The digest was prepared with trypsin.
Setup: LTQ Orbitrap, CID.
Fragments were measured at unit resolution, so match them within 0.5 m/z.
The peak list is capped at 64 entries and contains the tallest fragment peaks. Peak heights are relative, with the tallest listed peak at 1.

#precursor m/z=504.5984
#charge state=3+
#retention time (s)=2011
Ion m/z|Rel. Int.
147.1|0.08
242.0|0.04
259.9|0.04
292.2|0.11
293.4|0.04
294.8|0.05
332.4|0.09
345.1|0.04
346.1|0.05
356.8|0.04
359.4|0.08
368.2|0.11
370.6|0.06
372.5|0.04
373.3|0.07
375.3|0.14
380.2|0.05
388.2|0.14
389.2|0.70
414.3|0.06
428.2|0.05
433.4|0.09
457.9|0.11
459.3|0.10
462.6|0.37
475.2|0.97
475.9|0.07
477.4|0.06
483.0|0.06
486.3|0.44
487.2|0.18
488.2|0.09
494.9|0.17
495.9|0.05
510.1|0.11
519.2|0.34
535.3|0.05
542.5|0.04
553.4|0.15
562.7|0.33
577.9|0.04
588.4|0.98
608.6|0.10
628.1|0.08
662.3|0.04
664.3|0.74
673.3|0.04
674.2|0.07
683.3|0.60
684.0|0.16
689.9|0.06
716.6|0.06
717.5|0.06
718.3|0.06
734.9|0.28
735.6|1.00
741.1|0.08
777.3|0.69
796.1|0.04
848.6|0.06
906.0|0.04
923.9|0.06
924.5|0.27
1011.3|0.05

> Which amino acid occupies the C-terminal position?
Lysine (K)

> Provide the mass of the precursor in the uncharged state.
1510.773 Da, from (m/z − 1.00728) × 3.

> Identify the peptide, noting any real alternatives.
  AM[+15.9949]TSQEIFLSQIK [high]

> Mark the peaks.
[(147.1, "y1"), (388.2, "y3"), (475.2, "y4"), (588.4, "y5"), (294.8, "y5++"), (735.6, "y6"), (368.2, "y6++"), (848.6, "y7"), (553.4, "y9++"), (535.3, "b5"), (664.3, "b6"), (332.4, "b6++"), (777.3, "b7"), (389.2, "b7++"), (924.5, "b8"), (462.6, "b8++"), (519.2, "b9++"), (562.7, "b10++"), (683.3, "b12++"), (510.1, "b9-H2O++"), (292.2, "a3")]

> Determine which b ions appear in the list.
b5, b6, b7, b8, b9, b10 and b12.

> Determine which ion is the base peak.
The peak at m/z 735.6 is assigned to y6, which represents the last 6 residues (FLSQIK), charge 1+.

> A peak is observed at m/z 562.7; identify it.
Assignment for m/z 562.7: b10++, i.e. the first 10 residues (AMTSQEIFLS), charge 2+.